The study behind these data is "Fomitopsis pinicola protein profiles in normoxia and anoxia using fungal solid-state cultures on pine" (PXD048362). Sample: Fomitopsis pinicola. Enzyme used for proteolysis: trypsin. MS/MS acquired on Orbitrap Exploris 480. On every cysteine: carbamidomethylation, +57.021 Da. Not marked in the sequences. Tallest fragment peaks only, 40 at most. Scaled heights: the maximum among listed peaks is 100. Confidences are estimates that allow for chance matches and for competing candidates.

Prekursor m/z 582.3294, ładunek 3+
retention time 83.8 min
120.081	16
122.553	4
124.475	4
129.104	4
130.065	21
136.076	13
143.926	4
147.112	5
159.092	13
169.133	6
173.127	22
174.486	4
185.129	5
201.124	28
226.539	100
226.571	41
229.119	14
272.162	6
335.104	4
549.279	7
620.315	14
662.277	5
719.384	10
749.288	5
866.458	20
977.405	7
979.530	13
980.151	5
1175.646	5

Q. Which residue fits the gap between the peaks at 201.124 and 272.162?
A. Peak-to-peak difference 71.038; matches alanine (A), residue mass 71.037.

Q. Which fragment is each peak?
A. 549.279 is y4 | 620.315 is y5 +A | 719.384 is y6 +V | 866.458 is y7 +F | 979.530 is y8 +I | 1175.646 is y10 +PV | 201.124 is b2 +SL | 272.162 is b3 +A | 173.127 is a2 | 120.081 is imm. F | 136.076 is imm. Y

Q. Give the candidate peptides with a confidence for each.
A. SLALGQPVIFVAPNYR
Assignment confidence: almost certain, 99%

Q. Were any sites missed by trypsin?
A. It has none.